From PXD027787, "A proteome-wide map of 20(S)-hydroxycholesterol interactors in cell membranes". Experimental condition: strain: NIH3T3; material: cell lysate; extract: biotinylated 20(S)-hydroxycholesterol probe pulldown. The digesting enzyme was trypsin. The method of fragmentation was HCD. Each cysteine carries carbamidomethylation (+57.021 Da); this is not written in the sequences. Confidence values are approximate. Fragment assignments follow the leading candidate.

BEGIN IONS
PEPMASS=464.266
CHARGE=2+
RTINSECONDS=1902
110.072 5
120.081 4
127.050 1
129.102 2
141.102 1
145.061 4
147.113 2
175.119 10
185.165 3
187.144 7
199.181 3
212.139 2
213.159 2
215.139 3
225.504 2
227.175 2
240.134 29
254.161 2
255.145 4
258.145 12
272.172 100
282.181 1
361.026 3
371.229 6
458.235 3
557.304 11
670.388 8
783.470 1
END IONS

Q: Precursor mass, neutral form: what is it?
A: 926.517 Da. Working: subtract the proton mass 1.00728 from the m/z, then multiply by 2.

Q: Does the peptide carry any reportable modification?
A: Nope.

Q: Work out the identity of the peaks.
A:
y1+: 175.119
y2+: 272.172
y5+: 557.304
y6+: 670.388
y7+: 783.470
b2+: 145.061
b3+: 258.145
b4+: 371.229
y2-H2O+: 254.161
y2-NH3+: 255.145
b2-H2O+: 127.050
b3-H2O+: 240.134
int(LL-CO): 199.181
int(LL): 227.175

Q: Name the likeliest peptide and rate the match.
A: GSLLPTSPR
Match confidence: firm, 99%
Not ruled out: -

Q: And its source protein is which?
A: Bromodomain-containing protein 8 (Brd8, Q8R3B7), residues 278 to 286.